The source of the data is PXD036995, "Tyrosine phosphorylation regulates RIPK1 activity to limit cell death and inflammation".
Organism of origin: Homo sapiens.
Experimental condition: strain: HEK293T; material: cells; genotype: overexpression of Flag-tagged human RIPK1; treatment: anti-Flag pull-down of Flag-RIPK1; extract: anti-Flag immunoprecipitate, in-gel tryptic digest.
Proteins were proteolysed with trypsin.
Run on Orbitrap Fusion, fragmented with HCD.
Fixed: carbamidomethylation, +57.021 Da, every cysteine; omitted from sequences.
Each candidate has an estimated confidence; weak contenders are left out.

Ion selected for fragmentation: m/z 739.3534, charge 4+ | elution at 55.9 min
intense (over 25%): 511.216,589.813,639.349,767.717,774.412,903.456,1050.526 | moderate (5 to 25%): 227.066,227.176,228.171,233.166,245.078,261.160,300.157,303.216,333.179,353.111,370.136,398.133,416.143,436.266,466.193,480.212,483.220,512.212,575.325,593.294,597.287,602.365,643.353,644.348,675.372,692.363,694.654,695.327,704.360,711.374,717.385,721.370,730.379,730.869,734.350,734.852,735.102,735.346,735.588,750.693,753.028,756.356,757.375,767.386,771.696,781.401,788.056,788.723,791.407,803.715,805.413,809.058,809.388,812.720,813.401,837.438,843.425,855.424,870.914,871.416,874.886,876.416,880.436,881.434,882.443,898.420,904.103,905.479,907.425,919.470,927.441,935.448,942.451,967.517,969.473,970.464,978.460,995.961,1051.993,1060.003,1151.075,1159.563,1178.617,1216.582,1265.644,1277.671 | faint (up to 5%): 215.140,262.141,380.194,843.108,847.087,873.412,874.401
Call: EDGNILGHKLEYNYN(+0.98)SHNVYIM(+15.99)ADK (50%); EDGNILGHKLEYN(+0.98)YNSHNVYIM(+15.99)ADK (35%); EDGNILGHKLEYNYNSHNVYIM(+15.99)ADK selected as M+1 (10%)
Protein's organism: Aequorea victoria; Observed mass: 2953.384 Da
Fragment annotation under the best match: 227.066 (b2-H2O+) | 245.078 (b2+) | 262.141 (y2+) | 333.179 (y3+) | 398.133 (b4-H2O+) | 416.143 (b4+) | 436.266 (internal LGHK) | 480.212 (y4+) | 511.216 (b5-H2O+) | 593.294 (y5+) | 597.287 (y10++) | 692.363 (y6-CH4SO+) | 734.852 (p-H2O++++) | 735.102 (p-NH3++++) | 735.346 (p-NH3++++ 13C) | 756.356 (y6+) | 771.696 (y19+++) | 809.388 (y20+++) | 847.087 (y21+++) | 855.424 (y7+) | 874.886 (y14++) | 898.420 (b23+++) | 904.103 (y23+++) | 905.479 (y8-CH4SO+) | 942.451 (y24+++) | 969.473 (y8+) | 995.961 (y16++) | 1060.003 (y17++)